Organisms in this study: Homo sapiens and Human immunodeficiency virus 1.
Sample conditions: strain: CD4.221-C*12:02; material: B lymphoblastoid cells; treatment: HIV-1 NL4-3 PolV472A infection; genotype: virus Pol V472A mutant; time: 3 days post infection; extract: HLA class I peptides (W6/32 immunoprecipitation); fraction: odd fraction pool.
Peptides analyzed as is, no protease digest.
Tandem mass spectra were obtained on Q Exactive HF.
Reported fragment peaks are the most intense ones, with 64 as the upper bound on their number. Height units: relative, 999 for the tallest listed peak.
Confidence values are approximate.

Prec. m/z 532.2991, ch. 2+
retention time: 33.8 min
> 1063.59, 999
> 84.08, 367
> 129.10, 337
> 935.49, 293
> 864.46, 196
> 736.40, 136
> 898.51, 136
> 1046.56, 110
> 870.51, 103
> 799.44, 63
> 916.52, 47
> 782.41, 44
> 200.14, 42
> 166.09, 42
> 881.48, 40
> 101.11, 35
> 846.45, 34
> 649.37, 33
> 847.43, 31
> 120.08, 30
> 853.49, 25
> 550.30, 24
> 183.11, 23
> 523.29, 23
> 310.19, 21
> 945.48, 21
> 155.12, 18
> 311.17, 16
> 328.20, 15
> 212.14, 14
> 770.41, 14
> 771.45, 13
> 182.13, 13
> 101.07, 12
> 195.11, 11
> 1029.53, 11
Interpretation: KAQSVREVF
Probability: 99%
Modifications: none
Formula: C47H78N14O14
Share of listed intensity explained: 82%
Bonds covered: 7 of 8
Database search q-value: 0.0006
Taxon: Homo sapiens
Observed mass: 1062.584 Da
Stretches of unproven order: R6-E7
Interpreted peaks: K-NH3 immonium = 84.08, Q immonium = 101.07, a1 = 101.11, F immonium = 120.08, y1 = 166.09, b2-H2O = 182.13, b2-NH3 = 183.11, b2 = 200.14, b3-H2O = 310.19, b3-NH3 = 311.17, b3 = 328.20, prec-H2O 2+ = 523.29, y4 = 550.30, y5 = 649.37, y6 = 736.40, a7 = 771.45, b7-NH3 = 782.41, b7 = 799.44, y7-H2O = 846.45, y7-NH3 = 847.43, y7 = 864.46, a8 = 870.51, b8-NH3 = 881.48, b8 = 898.51, y8 = 935.49, prec = 1063.59